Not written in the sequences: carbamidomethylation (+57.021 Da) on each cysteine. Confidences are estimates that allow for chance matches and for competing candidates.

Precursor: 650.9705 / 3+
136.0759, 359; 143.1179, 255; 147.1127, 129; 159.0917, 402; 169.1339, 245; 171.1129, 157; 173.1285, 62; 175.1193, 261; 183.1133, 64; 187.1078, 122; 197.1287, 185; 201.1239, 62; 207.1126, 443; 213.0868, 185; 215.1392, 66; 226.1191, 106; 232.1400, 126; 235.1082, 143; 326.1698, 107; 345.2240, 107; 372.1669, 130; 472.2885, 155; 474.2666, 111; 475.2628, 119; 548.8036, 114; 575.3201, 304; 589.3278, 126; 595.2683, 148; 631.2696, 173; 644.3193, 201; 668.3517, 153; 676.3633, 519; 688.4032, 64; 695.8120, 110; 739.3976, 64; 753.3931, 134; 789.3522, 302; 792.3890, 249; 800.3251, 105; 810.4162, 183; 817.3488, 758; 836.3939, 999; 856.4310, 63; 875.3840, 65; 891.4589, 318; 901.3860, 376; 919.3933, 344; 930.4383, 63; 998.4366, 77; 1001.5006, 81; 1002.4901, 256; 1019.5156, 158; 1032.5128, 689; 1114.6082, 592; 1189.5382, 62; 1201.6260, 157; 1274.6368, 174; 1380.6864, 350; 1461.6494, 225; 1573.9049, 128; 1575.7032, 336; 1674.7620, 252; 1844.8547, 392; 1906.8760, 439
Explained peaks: y1 +R = 175.1193 | y2 +G = 232.1400 | y3 +L = 345.2240 | y4 +E = 474.2666 | y5 +T = 575.3201 | y6 +T = 676.3633 | y7 +C = 836.3939 | y9 +PV = 1032.5128 | b2 +FS = 235.1082 | b3 +H = 372.1669 | b8 = 919.3933 | b8-18 = 901.3860 | b9-18 = 998.4366 | a2 = 207.1126 | Y immonium = 136.0759
Possible peptides:
  FSHPADYTPVCTTELGR (confidence 99%)
Precursor mass error: -2.3 ppm
Intensity explained: 35%
Cleavages seen: 10 of 16
Organism: Nematostella vectensis
Cleavage: one end was not made by the enzyme

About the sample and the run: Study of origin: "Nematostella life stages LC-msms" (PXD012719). The sample material stems from Nematostella vectensis. The enzyme used for digestion was trypsin. Instrument | Q Exactive. Fragments with a clear isotope pattern were recalculated as singly charged ions.